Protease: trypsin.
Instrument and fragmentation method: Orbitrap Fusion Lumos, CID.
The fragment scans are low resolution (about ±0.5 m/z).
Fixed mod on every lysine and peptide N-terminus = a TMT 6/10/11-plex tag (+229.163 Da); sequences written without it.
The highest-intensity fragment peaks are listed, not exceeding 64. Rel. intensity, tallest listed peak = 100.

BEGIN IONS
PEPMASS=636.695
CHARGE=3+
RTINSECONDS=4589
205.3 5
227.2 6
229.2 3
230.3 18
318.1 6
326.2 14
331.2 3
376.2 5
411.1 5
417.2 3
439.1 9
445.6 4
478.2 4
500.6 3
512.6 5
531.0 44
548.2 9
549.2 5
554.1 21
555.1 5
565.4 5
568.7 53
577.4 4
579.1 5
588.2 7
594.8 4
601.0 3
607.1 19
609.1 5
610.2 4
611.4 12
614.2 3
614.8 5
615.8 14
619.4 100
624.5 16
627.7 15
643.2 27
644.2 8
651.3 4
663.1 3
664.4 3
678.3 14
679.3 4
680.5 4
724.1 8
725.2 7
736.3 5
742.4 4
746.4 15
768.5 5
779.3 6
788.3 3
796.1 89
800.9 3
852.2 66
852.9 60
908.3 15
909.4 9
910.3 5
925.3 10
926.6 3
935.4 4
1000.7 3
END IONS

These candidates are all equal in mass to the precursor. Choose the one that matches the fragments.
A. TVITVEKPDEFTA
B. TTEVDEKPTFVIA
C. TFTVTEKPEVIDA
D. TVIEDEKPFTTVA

The answer is C, TFTVTEKPEVIDA.

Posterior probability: 99%
Peak identities:
318.1	y3
417.2	y4
643.2	y6
565.4	y8++
615.8	y9++
331.2	b1
478.2	b2
579.1	b3
678.3	b4
779.3	b5
908.3	b6
746.4	b9++
796.1	b10++
852.2	b11++
624.5	b7-H2O++
644.2	y6 isotope
679.3	b4 isotope
909.4	b6 isotope